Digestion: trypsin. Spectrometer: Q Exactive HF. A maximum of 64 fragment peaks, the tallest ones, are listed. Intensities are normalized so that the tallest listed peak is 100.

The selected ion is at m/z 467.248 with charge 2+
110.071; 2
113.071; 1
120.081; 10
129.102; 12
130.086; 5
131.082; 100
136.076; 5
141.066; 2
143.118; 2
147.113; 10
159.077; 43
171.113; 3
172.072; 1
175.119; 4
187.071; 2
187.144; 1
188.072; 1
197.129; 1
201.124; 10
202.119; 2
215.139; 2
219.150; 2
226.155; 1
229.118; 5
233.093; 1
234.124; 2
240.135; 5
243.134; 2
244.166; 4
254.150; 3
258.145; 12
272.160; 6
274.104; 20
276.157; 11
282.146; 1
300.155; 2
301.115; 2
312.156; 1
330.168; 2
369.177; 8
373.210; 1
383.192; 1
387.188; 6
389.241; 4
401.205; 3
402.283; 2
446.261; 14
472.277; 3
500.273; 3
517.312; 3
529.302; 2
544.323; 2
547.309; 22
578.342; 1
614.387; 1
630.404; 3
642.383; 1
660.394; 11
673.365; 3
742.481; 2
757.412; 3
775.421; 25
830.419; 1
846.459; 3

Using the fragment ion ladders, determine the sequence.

The uncharged mass of the precursor at m/z 467.248 (2+) is 932.481 Da.

Starting from water plus a proton (19.018), the y series reads from the C-terminus:
y1 147.113: +128.095 = K
y2 276.157: +129.044 = E
y3 389.241: +113.084 = L/I
y4 446.261: +57.020 = G
y5 547.309: +101.048 = T
y6 660.394: +113.085 = L/I
y7 775.421: +115.027 = D
y8 846.459: +71.038 = A
Subtract the last y ion from the whole peptide (MH+): 87.03 = S

b fragments, read from the N-terminus, starting with one proton (1.007):
b2 159.077: +158.070 = a gap that may be A + S, or G + T (this step gives no order)
b3 274.104: +115.027 = D
b4 387.188: +113.084 = L/I

The matched peptide reads SADLTGLEK and has a calculated mass of 932.481 Da. Caveat: nothing in these steps tells L from I.

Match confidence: confident
Annotated peaks: 129.102 y1-H2O, 130.086 y1-NH3, 131.082 a2, 141.066 b2-H2O, 143.118 GL-CO internal, 147.113 y1, 159.077 b2, 171.113 GL internal, 187.071 AD internal, 187.144 LT-CO internal, 197.129 LT-H2O internal, 201.124 DL-CO internal, 215.139 LT internal, 229.118 DL internal, 243.134 LE internal, 254.150 LTG-H2O internal, 258.145 y2-H2O, 272.160 LTG internal, 274.104 b3, 276.157 y2, 300.155 ADL internal, 312.156 DLT-H2O internal, 330.168 DLT internal, 369.177 b4-H2O, 387.188 b4, 389.241 y3, 401.205 ADLT internal, 446.261 y4, 529.302 y5-H2O, 547.309 y5, 642.383 y6-H2O, 660.394 y6, 757.412 y7-H2O, 775.421 y7, 846.459 y8